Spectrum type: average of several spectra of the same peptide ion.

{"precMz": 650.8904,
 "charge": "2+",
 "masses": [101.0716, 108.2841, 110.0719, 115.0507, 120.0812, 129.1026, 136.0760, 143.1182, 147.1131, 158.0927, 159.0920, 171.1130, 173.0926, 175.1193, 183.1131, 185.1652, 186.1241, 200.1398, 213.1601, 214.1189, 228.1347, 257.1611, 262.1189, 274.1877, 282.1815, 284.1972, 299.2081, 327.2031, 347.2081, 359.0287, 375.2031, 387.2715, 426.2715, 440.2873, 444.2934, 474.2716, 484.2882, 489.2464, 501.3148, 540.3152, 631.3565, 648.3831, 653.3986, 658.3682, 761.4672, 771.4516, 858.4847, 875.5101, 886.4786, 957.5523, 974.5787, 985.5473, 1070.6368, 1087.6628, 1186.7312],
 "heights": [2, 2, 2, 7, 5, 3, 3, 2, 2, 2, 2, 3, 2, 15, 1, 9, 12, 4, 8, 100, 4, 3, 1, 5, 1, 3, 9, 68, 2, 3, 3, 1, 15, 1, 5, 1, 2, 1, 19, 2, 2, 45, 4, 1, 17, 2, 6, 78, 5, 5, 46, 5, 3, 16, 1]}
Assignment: [+43.0058]-AVLVNIFGGIVR
Estimated confidence: 99%
Chemical formula: C60H101N17O15 | Calculated mass: 1299.7663 Da | Matched intensity: 93% | Order not shown by the fragments: none
Explained peaks: 175.1193 y1, 274.1877 y2, 387.2715 y3, 444.2934 y4, 501.3148 y5, 648.3831 y6, 761.4672 y7, 875.5101 y8, 974.5787 y9, 1087.6628 y10, 1186.7312 y11, 115.0507 b1, 214.1189 b2, 327.2031 b3, 426.2715 b4, 540.3152 b5, 653.3986 b6, 158.0927 y1-NH3, 257.1611 y2-NH3, 484.2882 y5-NH3, 631.3565 y6-NH3, 858.4847 y8-NH3, 957.5523 y9-NH3, 1070.6368 y10-NH3, 186.1241 a2, 299.2081 a3, 143.1182 GI-CO internal, 171.1130 GI internal, 185.1652 VL-CO internal, 200.1398 NI-CO internal, 213.1601 VL internal, 228.1347 NI internal, 262.1189 FGG internal, 375.2031 NIF internal, 440.2873 LVNI internal, 474.2716 VNIF internal, 120.0812 imm F

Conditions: The sample is from Escherichia coli. Method used for fragmentation: HCD.